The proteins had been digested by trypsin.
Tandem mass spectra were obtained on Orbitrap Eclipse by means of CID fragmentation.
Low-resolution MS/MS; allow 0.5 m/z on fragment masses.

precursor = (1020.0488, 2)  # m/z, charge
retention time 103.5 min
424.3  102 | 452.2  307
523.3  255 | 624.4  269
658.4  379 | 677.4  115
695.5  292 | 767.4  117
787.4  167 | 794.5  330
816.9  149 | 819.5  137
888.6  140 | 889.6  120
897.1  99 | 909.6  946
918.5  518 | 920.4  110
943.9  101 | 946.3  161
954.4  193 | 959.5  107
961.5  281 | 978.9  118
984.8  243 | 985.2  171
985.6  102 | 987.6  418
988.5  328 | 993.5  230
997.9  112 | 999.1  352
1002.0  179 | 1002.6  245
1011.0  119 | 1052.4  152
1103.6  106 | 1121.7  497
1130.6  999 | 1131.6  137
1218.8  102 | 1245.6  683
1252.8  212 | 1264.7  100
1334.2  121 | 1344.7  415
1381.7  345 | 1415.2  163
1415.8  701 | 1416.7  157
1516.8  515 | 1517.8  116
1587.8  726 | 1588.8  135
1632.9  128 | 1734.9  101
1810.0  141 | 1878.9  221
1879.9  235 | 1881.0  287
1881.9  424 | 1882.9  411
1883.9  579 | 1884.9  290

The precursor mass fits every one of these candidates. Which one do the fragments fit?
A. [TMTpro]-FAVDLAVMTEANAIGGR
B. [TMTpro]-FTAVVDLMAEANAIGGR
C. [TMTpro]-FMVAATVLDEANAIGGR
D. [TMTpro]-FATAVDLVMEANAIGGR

Result: D, [TMTpro]-FATAVDLVMEANAIGGR. The matched b and y ions number 10 for A, 9 for B, 7 for C and 18 for D.

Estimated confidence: confident, 99%
Ion assignments: 1130.6 (y11) | 909.6 (b6) | 1587.8 (y16) | 1415.8 (y14) | 1245.6 (y12) | 918.5 (y9) | 1516.8 (y15) | 1121.7 (b8) | 1344.7 (y13) | 658.4 (y7) | 1381.7 (b10) | 794.5 (b5) | 452.2 (b1) | 695.5 (b4) | 624.4 (b3) | 523.3 (b2) | 1252.8 (b9) | 787.4 (y8) | 1416.7 (y14 13C) | 1131.6 (y11 13C) | 1588.8 (y16 13C) | 1011.0 (precursor-H2O^2) | 1517.8 (y15 13C) | 677.4 (b4-H2O) | 1103.6 (b8-H2O) | 424.3 (a1)